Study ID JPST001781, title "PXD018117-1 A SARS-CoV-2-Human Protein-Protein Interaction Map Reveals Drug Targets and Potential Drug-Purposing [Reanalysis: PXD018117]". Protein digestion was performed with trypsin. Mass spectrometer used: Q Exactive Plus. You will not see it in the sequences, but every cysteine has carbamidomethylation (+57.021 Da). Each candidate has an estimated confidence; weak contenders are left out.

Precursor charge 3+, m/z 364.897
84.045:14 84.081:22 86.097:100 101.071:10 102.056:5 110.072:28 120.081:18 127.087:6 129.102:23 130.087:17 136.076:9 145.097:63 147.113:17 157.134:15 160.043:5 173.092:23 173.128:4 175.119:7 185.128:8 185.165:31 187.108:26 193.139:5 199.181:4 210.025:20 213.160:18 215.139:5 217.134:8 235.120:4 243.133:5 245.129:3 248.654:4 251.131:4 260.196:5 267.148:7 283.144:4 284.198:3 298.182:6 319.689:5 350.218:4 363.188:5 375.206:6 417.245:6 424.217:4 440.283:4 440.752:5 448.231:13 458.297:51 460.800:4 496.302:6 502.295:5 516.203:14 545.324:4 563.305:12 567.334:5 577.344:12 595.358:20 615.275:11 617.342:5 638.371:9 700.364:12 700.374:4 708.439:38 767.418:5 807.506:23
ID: TALVIHPTLK (confident, 99%)
Modifications: none | Formula: C51H89N13O13 | Calculated monoisotopic mass: 1091.6703 Da | Intensity explained: 65% | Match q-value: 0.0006 | Precursor neutral mass: 1091.669 Da | Order not shown by the fragments: T1-A2, P7-T8
Annotation:
| m/z | ion |
|---|---|
| 84.081 | immonium K-17 |
| 86.097 | immonium L/I |
| 110.072 | immonium H |
| 129.102 | y1-18 |
| 130.087 | y1-17 |
| 145.097 | a2 |
| 147.113 | y1 |
| 157.134 | int(AL-28) |
| 173.092 | b2 |
| 185.128 | int(AL) |
| 185.165 | int(LV-28) |
| 213.160 | int(LV) |
| 215.139 | int(TL) |
| 235.120 | int(HP) |
| 260.196 | y2 |
| 284.198 | int(ALV) |
| 298.182 | y5^2 |
| 350.218 | int(VIH) |
| 417.245 | b8^2 |
| 440.283 | y4-18 |
| 458.297 | y4 |
| 460.800 | y8^2 |
| 577.344 | y5-18 |
| 595.358 | y5 |
| 708.439 | y6 |
| 807.506 | y7 |